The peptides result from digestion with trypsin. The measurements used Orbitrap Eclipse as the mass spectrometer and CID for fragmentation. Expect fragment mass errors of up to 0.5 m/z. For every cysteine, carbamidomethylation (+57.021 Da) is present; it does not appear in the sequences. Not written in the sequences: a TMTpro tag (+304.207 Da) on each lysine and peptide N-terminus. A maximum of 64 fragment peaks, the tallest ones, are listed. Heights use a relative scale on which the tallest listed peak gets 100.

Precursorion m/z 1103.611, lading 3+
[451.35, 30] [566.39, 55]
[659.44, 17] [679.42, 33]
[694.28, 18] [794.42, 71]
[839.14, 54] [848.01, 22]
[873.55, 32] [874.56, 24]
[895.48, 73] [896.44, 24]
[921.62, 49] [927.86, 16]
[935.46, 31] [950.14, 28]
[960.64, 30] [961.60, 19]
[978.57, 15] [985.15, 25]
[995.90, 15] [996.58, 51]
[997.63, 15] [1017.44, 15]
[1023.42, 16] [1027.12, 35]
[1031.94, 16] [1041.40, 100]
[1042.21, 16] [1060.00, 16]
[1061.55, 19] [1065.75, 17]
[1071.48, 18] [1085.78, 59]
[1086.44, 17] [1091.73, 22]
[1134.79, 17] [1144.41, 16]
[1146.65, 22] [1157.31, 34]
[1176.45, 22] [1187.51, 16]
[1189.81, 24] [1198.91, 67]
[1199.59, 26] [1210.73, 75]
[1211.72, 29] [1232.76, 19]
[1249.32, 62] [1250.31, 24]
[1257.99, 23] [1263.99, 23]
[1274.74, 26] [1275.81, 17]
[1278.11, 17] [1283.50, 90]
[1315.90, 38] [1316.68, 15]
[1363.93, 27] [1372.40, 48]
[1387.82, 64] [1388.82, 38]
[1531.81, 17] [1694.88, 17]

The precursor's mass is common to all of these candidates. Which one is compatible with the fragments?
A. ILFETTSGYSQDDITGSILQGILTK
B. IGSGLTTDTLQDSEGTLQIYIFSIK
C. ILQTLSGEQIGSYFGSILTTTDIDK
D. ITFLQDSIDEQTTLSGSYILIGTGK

Which one? C, ILQTLSGEQIGSYFGSILTTTDIDK.

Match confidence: 99%
Assignments: y8 = 1210.73; y5 = 895.48; y4 = 794.42; b20-H2O²⁺ = 1198.91; b10 = 1387.82; b21-H2O²⁺ = 1249.32; y2 = 566.39; b13-H2O²⁺ = 839.14; y6 = 996.58; b14²⁺ = 921.62; b23²⁺ = 1372.40; b10 isotope = 1388.82; b22²⁺ = 1315.90; b19²⁺ = 1157.31; y3 = 679.42; b5 = 873.55; b6 = 960.64; y1 = 451.35; y8 isotope = 1211.72; b15²⁺ = 950.14; b9 = 1274.74; y5 isotope = 896.44; b13²⁺ = 848.01; b8 or y18²⁺ = 1146.65; b3 = 659.44; b12 = 1531.81; b9 isotope = 1275.81; b13 = 1694.88; y6-H2O = 978.57; y6 isotope = 997.63